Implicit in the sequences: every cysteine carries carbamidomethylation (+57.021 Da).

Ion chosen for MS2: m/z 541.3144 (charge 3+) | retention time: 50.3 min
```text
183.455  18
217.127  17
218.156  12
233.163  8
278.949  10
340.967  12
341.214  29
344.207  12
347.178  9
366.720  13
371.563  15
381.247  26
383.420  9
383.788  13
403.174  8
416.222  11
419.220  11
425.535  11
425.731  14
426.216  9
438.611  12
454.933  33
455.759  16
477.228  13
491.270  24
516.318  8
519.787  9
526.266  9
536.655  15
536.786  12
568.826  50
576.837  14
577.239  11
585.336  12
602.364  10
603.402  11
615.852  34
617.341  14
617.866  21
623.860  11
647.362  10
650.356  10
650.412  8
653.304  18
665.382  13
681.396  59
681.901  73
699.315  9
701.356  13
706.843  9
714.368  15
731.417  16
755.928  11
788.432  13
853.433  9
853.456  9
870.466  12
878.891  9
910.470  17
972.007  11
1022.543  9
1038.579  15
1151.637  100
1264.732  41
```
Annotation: a2 at 233.16, internal-PLLG at 381.25, y7-H2O++ at 425.73, y7-NH3++ at 426.22, y8++ at 491.27, y9++ at 519.79, y5-NH3 at 585.34, y5 at 602.36, y11-H2O++ at 623.86, y12++ at 681.40, y12++ M+1 at 681.90, y6-NH3 at 714.37, y6 at 731.42, y9 at 1038.58, y10 at 1151.64, y11 at 1264.73
Peptide call: IFPLLGLHEEGLRK 99%
PTMs: none
Formula: C76H124N20O19
Monoisotopic mass: 1620.9352 Da
Precursor mass error: -8.5 ppm
Bond coverage: 7 of 13
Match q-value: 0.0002
Measured neutral mass: 1620.921 Da
Order taken from the database: I1-F2, L7-H8, E10-K14

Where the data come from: Sample from Homo sapiens. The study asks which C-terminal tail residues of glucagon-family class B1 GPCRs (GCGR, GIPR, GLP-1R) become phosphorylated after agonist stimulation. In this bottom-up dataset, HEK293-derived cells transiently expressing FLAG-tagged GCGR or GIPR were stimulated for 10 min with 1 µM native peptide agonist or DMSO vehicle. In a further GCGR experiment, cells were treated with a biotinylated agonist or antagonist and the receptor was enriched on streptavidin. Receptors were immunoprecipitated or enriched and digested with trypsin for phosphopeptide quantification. Sample details: strain: FreeStyle 293-F; material: cells; treatment: vehicle (DMSO); time: 10 min. The proteins had been digested by trypsin.